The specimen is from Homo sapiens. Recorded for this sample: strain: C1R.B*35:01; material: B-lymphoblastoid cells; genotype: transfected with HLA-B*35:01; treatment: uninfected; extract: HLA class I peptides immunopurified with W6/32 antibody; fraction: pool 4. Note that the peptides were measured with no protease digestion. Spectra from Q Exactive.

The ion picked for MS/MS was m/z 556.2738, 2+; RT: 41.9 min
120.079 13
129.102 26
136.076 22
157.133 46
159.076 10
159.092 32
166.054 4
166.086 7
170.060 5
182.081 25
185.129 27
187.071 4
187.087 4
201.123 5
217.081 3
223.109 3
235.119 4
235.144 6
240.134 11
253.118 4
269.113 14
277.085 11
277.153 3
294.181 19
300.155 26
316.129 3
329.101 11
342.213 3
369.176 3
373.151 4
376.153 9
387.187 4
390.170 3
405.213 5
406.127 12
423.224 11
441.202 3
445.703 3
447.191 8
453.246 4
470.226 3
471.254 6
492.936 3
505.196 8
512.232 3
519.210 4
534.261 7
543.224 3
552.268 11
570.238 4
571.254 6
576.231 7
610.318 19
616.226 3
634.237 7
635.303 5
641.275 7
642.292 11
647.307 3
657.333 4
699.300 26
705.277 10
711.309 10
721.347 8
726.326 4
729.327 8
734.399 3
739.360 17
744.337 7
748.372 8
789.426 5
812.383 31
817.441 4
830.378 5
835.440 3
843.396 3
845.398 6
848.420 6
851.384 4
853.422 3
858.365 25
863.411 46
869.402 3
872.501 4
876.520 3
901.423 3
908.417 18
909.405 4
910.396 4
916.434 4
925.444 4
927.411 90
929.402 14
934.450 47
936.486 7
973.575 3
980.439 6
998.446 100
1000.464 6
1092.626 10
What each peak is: 166.086 [y1]; 294.181 [y2]; 423.224 [y3]; 552.268 [y4]; 699.300 [y5]; 812.383 [y6]; 927.411 [y7]; 998.446 [y8]; 185.129 [b2]; 300.155 [b3]; 277.153 [y2-NH3]; 405.213 [y3-H2O]; 534.261 [y4-H2O]; 635.303 [y5-CH4SO]; 863.411 [y7-CH4SO]; 909.405 [y7-H2O]; 934.450 [y8-CH4SO]; 980.439 [y8-H2O]; 157.133 [a2]; 369.176 [EEK-H2O internal]; 376.153 [DLM(ox) internal]; 387.187 [EEK internal]; 390.170 [LM(ox)E internal]; 406.127 [M(ox)EE internal]; 447.191 [ADLM(ox) internal]; 505.196 [DLM(ox)E internal]; 519.210 [LM(ox)EE internal]; 120.079 [immonium F]
Call: IADLM(ox)EEKF (secure, 99%)
Error: +5.7 ppm
Matched intensity: 52%
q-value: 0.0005
Measured neutral mass: 1110.533 Da
Order taken from the database: none
Further peaks fit a co-eluting peptide: DAWEGKGVSY [z=2] - 182.081 [y1]; 187.071 [b2]; 269.113 [y2]; 373.151 [b3]; 610.318 [y6]; 739.360 [y7]; 843.396 [b8]; 925.444 [y8]